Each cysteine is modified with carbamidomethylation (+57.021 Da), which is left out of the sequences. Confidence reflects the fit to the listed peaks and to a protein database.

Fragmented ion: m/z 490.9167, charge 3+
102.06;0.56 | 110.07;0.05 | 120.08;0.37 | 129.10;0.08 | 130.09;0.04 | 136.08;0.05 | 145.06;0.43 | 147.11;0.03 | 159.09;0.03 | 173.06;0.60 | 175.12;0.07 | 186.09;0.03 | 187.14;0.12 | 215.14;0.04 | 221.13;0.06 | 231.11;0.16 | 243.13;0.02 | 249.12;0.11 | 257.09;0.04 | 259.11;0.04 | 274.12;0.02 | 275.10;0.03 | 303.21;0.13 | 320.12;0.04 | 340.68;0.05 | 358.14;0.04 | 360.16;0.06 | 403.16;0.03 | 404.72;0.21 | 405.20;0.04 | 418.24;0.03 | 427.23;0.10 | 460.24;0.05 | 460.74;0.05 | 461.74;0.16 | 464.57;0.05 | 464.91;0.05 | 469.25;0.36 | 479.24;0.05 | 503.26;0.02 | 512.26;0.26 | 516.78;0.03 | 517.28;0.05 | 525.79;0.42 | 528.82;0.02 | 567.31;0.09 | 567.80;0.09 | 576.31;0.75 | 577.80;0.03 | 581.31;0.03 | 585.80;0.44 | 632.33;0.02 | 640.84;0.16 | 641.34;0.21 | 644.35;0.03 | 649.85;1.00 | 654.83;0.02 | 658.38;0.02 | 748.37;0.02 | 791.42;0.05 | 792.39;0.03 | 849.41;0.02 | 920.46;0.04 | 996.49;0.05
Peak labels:
ion	m/z
y1	147.11
y2	303.21
y3	418.24
y6++	404.72
y7++	469.25
y8++	525.79
y9++	576.31
y10++	649.85
b1	173.06
b2	320.12
y1-H2O	129.10
y1-NH3	130.09
y5-NH3	644.35
y6-NH3	791.42
y7-NH3	920.46
y7-H2O++	460.24
y8-H2O++	516.78
y8-NH3++	517.28
y9-H2O++	567.31
y9-NH3++	567.80
y10-H2O++	640.84
y10-NH3++	641.34
b3-H2O	403.16
a1	145.06
TL-CO internal	187.14
TL internal	215.14
FT-CO internal	221.13
FT-H2O internal	231.11
LE internal	243.13
FT internal	249.12
immonium E	102.06
immonium F	120.08
Sequence: [Carbamyl]-EFTLEFSRDRK
Chance of being right: 0.99
Calculated mass: 1469.7263 Da | Share of listed intensity explained: 76% | Bond coverage: 8 of 10

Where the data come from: Sampled organism(s): Homo sapiens. Experimental condition: strain: U2OS; treatment: untreated; time: 0 h; extract: His10-SUMO-2 conjugate purification (denaturing). Enzyme: trypsin. Fragmentation was carried out by HCD.